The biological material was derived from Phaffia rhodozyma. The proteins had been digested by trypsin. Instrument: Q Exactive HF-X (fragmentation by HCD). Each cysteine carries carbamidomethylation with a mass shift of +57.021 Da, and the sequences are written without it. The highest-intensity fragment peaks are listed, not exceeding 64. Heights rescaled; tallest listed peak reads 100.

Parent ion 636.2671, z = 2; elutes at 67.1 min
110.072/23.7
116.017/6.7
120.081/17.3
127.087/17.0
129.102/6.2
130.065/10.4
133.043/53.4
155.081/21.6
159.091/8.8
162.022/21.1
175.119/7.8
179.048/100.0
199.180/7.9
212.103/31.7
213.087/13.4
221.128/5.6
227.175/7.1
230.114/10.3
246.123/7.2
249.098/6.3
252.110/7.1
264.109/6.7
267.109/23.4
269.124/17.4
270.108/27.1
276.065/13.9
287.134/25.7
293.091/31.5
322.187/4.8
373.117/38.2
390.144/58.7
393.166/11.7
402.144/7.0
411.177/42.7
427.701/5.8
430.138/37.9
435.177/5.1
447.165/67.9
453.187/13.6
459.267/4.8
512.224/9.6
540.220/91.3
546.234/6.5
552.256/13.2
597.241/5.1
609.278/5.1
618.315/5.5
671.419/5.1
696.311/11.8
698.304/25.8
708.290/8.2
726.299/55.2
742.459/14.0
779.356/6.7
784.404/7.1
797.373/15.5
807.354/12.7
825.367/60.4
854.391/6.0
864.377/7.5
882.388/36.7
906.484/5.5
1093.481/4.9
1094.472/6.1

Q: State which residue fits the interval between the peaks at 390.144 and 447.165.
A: The distance between the peaks is 57.021, which fits the residue mass of glycine (G), 57.021.

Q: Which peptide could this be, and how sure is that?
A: SWHEWVGPNC
Est. probability: 99%

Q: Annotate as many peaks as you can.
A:
y1 179.048
y2 293.091
y3 390.144
y4 447.165
y5 546.234
b3 411.177
b4 540.220
b5 726.299
b6 825.367
b7 882.388
b9 1093.481
y2-NH3 276.065
y3-NH3 373.117
y4-NH3 430.138
b3-H2O 393.166
b5-H2O 708.290
b6-H2O 807.354
b7-H2O 864.377
a2 246.123
a4 512.224
a5 698.304
a6 797.373
a7 854.391
internal GP-CO 127.087
internal GP 155.081
internal PN 212.103
internal HE-H2O 249.098
internal HE 267.109
internal GPN 269.124
internal WHE-H2O 435.177
internal WHE 453.187
internal HEWV 552.256
imm. H 110.072
imm. C(cam) 133.043
imm. W 159.091

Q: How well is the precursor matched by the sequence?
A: The error is +0.6 ppm, given a calculated m/z of 636.2667.

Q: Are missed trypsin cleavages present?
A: None.